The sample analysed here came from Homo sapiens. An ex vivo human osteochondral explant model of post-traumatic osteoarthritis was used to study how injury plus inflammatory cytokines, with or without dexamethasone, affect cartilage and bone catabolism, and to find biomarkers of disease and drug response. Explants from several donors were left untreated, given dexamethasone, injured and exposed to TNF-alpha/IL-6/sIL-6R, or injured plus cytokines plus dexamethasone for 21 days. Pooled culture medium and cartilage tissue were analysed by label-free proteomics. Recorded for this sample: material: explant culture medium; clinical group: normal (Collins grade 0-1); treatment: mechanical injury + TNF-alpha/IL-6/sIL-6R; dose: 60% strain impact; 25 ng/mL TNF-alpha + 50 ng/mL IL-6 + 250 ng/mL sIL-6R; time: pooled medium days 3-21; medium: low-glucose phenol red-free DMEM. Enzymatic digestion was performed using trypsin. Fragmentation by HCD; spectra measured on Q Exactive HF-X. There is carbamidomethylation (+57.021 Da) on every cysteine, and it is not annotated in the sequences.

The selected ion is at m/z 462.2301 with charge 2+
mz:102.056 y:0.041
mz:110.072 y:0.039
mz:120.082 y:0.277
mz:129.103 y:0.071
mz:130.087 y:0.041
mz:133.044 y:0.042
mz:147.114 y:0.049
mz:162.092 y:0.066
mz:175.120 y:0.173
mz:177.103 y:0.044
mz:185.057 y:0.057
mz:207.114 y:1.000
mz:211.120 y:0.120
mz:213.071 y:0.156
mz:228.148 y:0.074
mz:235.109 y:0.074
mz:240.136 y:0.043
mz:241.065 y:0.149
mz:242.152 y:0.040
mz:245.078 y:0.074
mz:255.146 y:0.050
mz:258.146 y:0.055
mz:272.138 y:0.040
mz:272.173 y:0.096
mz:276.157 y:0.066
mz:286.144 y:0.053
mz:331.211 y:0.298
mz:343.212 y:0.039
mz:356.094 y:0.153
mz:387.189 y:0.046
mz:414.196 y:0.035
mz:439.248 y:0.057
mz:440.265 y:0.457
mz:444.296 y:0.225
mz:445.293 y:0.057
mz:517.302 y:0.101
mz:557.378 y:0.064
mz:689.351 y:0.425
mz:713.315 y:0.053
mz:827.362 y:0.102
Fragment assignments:
147.114	y1 +K
276.157	y2 +E
517.302	y4 +LQ
689.351	y6 +GD
235.109	b2 +SF
129.103	y1-H2O
130.087	y1-NH3
258.146	y2-H2O
387.189	y3-NH3
207.114	a2
242.152	LQ internal
286.144	GDL internal
102.056	immonium E
120.082	immonium F
Best hit: SFGDLQEK - secure
Bonds covered: 4 of 7; Source protein: Collagen alpha-3(VI) chain (COL6A3, P12111); Protein positions: 407-414; Taxon: Homo sapiens; Residues the ladder does not order: S1-F2, G3-D4, L5-Q6
Probable co-eluting peptide: ARPNCGGNLLGVR [z=3] - y1 175.120, b2 228.148, y3 331.211, b4 439.248, y4 444.296, y5 557.378, b7 713.315, b8 827.362